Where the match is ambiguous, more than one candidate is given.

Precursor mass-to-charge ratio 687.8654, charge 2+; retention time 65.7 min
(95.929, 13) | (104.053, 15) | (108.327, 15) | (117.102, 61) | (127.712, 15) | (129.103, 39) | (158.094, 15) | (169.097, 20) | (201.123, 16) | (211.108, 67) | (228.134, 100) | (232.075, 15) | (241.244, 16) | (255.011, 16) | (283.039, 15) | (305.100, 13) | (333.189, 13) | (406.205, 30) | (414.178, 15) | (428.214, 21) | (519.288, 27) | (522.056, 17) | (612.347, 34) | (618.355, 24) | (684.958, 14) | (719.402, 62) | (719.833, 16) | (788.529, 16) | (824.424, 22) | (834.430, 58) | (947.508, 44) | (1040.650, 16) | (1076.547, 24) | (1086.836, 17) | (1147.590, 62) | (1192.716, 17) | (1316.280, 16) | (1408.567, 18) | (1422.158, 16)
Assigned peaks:
- b2, 228.134
- b2-NH3, 211.108
- y7, 719.402
- y11, 1147.590
- y8, 834.430
- y9, 947.508
- y4, 406.205
- y5, 519.288
- y10, 1076.547
- y6, 618.355
- b4, 428.214
- internal TV, 201.123
- y1-NH3, 158.094
Peptide call: VQAEIDTVIGSSR (99%)
PTMs: none
Elemental formula: C57H99N17O22
Mass error: +0.9 ppm
Explained intensity: 52%
Taxon: Sparus aurata

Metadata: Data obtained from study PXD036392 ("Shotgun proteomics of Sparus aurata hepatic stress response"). In terms of species, the sample is from Sparus aurata. Sample conditions: material: liver; trial: overcrowding; time: 54 days. Digestion protease: trypsin. Mass spectrometer used: Q Exactive.